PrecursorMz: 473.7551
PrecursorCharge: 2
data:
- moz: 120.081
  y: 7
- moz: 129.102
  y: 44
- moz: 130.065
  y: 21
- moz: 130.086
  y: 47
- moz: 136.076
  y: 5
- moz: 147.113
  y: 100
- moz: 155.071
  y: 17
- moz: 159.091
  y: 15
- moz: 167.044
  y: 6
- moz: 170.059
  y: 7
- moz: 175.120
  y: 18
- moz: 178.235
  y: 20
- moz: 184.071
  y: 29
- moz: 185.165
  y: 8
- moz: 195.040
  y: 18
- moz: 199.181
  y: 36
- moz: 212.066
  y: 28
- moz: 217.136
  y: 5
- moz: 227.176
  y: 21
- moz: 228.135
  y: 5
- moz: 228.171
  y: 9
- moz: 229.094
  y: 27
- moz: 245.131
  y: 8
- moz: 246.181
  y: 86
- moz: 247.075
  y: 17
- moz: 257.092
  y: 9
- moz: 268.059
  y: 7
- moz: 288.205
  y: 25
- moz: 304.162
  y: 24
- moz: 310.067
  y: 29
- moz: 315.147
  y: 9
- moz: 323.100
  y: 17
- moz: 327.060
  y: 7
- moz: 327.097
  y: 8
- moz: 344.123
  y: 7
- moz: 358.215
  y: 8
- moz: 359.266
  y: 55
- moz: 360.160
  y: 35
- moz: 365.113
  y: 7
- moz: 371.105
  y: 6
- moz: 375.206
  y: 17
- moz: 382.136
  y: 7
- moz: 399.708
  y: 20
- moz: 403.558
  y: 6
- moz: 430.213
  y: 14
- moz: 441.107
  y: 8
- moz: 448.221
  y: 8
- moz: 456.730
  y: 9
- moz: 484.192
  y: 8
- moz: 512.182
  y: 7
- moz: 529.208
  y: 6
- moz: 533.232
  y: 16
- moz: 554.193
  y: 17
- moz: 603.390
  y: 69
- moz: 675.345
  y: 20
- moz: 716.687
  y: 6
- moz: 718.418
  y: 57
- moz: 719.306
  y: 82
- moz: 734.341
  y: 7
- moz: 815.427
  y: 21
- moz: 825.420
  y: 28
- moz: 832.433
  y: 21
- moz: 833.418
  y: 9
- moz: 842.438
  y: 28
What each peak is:
129.10,y1-18
130.09,y1-17
147.11,y1
212.07,b2-17
228.17,y2-18
229.09,b2
246.18,y2
327.10,b3-17
344.12,b3
358.22,internal MLI
359.27,y3
360.16,internal DML
603.39,y5
718.42,y6
Likeliest peptide: NNDMLIVK
Estimated probability: 0.95
PTMs: none
Chemical formula: C40H71N11O13S
Monoisotopic mass: 945.4954 Da
Share of listed intensity explained: 43%
From protein: PIH1 domain-containing protein 1 (LOC113497228, A0A7E5VVW0)
Protein positions: 290-297
Protein's organism: Trichoplusia ni

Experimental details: Species in the dataset: Spodoptera frugiperda and Trichoplusia ni. Recorded for this sample: strain: High Five; material: cells; extract: tryptic peptides, high pH reversed-phase prefractionated; method: MaxQuant Andromeda peak list, HCD FTMS. Enzymatic digestion was performed using trypsin. The software merged each recognised isotope cluster into one peak at charge 1.